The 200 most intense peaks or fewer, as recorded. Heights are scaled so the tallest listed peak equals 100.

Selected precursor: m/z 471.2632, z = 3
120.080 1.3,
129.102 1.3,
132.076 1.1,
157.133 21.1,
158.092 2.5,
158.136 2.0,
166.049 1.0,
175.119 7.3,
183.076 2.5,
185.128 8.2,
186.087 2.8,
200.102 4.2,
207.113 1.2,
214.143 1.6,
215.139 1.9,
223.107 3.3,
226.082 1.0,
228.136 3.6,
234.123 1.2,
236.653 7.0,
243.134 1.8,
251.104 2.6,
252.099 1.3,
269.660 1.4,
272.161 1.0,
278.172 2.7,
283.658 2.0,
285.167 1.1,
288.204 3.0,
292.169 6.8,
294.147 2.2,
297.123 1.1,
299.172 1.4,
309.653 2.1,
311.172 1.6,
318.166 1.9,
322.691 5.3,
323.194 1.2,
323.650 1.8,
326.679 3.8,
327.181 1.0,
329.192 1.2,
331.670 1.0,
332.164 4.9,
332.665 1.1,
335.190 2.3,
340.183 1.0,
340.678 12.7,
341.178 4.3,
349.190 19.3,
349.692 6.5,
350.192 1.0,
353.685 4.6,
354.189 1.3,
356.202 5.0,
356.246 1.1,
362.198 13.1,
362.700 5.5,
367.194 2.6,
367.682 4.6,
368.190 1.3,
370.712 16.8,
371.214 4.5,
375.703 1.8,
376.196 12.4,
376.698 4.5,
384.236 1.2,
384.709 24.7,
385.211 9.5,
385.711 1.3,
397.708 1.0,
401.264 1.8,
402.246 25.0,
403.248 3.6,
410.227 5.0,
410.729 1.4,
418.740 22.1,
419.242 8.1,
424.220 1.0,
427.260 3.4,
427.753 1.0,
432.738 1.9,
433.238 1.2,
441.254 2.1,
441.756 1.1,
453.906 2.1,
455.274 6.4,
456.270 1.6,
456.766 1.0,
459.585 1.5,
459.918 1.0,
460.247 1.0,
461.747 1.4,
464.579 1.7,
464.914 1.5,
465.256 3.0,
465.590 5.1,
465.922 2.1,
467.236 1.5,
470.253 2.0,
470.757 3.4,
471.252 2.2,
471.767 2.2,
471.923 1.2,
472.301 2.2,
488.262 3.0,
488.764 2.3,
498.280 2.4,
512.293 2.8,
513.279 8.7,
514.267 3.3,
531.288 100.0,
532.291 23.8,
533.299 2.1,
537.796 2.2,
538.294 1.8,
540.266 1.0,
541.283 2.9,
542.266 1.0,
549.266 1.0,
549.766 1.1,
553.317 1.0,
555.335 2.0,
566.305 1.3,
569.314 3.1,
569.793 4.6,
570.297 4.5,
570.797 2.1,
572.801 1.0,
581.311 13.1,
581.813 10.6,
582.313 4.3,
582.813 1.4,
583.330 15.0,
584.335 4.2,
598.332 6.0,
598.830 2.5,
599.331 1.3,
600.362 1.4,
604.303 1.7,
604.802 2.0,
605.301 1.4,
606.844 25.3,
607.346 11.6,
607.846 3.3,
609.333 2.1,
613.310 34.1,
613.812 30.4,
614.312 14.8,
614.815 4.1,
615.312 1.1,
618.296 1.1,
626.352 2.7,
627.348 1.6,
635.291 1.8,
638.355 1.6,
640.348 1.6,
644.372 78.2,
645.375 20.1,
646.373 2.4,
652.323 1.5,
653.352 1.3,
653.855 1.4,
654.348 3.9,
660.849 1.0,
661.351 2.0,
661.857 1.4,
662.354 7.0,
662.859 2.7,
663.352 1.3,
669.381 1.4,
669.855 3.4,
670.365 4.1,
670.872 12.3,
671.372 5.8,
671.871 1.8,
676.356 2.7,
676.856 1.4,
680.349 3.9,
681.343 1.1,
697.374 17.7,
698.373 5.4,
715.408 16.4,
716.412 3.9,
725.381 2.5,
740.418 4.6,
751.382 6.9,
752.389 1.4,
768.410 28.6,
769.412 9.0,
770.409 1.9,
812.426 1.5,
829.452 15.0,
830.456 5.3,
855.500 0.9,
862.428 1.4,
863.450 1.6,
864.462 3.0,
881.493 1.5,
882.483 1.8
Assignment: AQRVQNALENLR
Estimated confidence: confident
Modifications: none; Elemental formula: C58H102N22O19; Theoretical neutral mass: 1410.7692 Da; Mass error: -1.0 ppm; Matched intensity: 65%; Order taken from the database: none
Interpreted peaks: 157.133 -> AL-CO internal | 158.092 -> y1-NH3 | 158.136 -> AL-CO internal 13C | 175.119 -> y1 | 183.076 -> b2-NH3 | 185.128 -> AL internal | 186.087 -> NA internal | 200.102 -> b2 | 215.139 -> LE-CO internal | 228.136 -> VQ internal | 243.134 -> LE internal | 283.658 -> b5-NH3++ | 285.167 -> QR internal | 288.204 -> y2 | 292.169 -> b5++ | 299.172 -> NAL internal | 322.691 -> y5++ | 323.194 -> y5++ 13C | 340.183 -> b6-H2O++ | 340.678 -> b6-NH3++ | 341.178 -> b6-NH3++ 13C | 349.190 -> b6++ | 349.692 -> b6++ 13C | 350.192 -> b6++ 13C2 | 356.202 -> b3 | 375.703 -> b7-H2O++ | 376.196 -> b7-NH3++ | 376.698 -> b7-NH3++ 13C | 384.236 -> y3-H2O | 384.709 -> b7++ | 385.211 -> b7++ 13C | 385.711 -> b7++ 13C2 | 402.246 -> y3 | 403.248 -> y3 13C | 432.738 -> b8-NH3++ | 433.238 -> b8-NH3++ 13C | 441.254 -> b8++ | 441.756 -> b8++ 13C | 455.274 -> b4 | 465.256 -> prec-H2O+++ | 465.590 -> prec-NH3+++ | 465.922 -> prec-NH3+++ 13C | 498.280 -> RVQN internal | 512.293 -> QRVQ internal | 513.279 -> y4-H2O | 531.288 -> y4 | 532.291 -> y4 13C | 533.299 -> y4 13C2 | 555.335 -> a5 | 566.305 -> b5-NH3 | 583.330 -> b5 | 584.335 -> b5 13C | 598.332 -> y10-NH3++ | 598.830 -> y10-NH3++ 13C | 599.331 -> y10-NH3++ 13C2 | 606.844 -> y10++ | 607.346 -> y10++ 13C | 607.846 -> y10++ 13C2 | 627.348 -> y5-NH3 | 644.372 -> y5 | 645.375 -> y5 13C | 646.373 -> y5 13C2 | 662.354 -> y11-NH3++ | 662.859 -> y11-NH3++ 13C | 669.381 -> a6 | 670.872 -> y11++ | 671.372 -> y11++ 13C | 671.871 -> y11++ 13C2 | 680.349 -> b6-NH3 | 697.374 -> b6 | 698.373 -> b6 13C | 715.408 -> y6 | 716.412 -> y6 13C | 740.418 -> a7 | 751.382 -> b7-NH3 | 752.389 -> b7-NH3 13C | 768.410 -> b7 | 769.412 -> b7 13C | 770.409 -> b7 13C2 | 812.426 -> y7-NH3 | 829.452 -> y7 | 830.456 -> y7 13C | 864.462 -> b8-NH3 | 881.493 -> b8

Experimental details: Sample conditions: run type: standard. Peptide fragmentation: HCD. Source: synthetic peptides.